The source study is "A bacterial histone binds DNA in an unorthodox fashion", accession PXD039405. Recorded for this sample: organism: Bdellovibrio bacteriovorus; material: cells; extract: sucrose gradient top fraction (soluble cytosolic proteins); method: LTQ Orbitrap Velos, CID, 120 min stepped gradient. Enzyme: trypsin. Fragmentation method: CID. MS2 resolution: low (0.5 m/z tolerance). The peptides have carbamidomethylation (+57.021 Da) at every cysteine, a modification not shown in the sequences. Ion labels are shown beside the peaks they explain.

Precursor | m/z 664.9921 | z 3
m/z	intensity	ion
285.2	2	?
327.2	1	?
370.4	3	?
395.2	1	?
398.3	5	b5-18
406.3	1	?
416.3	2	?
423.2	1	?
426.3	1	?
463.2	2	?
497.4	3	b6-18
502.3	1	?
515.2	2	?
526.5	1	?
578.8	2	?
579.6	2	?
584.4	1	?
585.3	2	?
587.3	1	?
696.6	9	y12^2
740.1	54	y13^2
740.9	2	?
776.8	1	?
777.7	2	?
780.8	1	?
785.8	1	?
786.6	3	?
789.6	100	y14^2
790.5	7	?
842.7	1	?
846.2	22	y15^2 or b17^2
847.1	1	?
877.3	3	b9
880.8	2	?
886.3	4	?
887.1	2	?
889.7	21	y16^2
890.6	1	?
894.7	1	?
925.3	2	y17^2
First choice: SGASIVSCDLSDEAALNKR
Certainty: 90%
Alternative assignments: none close
Mods: only the fixed ones
Formula: C80H137N25O32S
Monoisotopic mass: 1991.9582 Da
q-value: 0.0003
Organism: Bdellovibrio bacteriovorus
Measured neutral mass: 1991.954 Da
Order taken from the database: S1-G2, S4-I5, C8-D9, L10-R19